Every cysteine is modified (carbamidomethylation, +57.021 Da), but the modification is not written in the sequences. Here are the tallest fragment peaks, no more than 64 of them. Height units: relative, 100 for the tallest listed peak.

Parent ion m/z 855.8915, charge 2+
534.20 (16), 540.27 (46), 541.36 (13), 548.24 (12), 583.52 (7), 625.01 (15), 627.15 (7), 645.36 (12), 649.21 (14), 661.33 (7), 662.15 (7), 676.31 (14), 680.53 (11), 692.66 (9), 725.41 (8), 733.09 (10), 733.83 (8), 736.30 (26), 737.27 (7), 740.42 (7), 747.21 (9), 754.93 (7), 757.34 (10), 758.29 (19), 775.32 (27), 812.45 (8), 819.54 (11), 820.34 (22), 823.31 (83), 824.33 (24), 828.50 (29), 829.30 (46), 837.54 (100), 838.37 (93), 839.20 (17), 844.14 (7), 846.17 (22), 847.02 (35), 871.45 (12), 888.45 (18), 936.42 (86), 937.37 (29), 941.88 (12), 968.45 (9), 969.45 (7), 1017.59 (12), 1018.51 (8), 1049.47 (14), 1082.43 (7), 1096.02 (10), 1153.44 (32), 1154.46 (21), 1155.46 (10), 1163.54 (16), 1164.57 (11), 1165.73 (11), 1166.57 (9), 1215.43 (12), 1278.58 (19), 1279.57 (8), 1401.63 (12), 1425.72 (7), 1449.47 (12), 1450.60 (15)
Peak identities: 534.20 y4, 649.21 y5 +D, 736.30 y6 +S, 823.31 y7 +S, 936.42 y8 +L, 1049.47 y9 +I, 1163.54 y10 +N, 1278.58 y11 +D, 1425.72 y12 +F, 812.45 y14²⁺ +PT, 548.24 b5, 662.15 b6 +N, 775.32 b7 +I, 888.45 b8 +L, 754.93 y13-H2O²⁺, 757.34 b7-H2O, 758.29 b7-NH3, 871.45 b8-NH3, 847.02 precursor-H2O²⁺, 737.27 y6+i, 824.33 y7+i, 937.37 y8+i, 1164.57 y10+i, 1279.57 y11+i
Shortlist:
1. SPTFDNILSSDMNNR - 99%
PTMs: none
Error: +0.3 ppm
Protein match: Peptidase M11 gametolysin domain-containing protein (CHLRE_09g396772v5, A0A2K3DEM9)
Location: 411-425
Observed mass: 1709.768 Da
Order taken from the database: P2-T3, M12-R15

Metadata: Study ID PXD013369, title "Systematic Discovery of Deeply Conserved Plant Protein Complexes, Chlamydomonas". The sample originates from Chlamydomonas reinhardtii. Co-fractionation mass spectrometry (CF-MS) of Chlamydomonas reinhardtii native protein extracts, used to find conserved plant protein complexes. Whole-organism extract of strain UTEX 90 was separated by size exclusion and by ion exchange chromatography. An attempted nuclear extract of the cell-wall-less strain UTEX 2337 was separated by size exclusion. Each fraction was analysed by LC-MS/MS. Cleaved with trypsin. Fragments were measured at unit resolution, so match them within 0.5 m/z.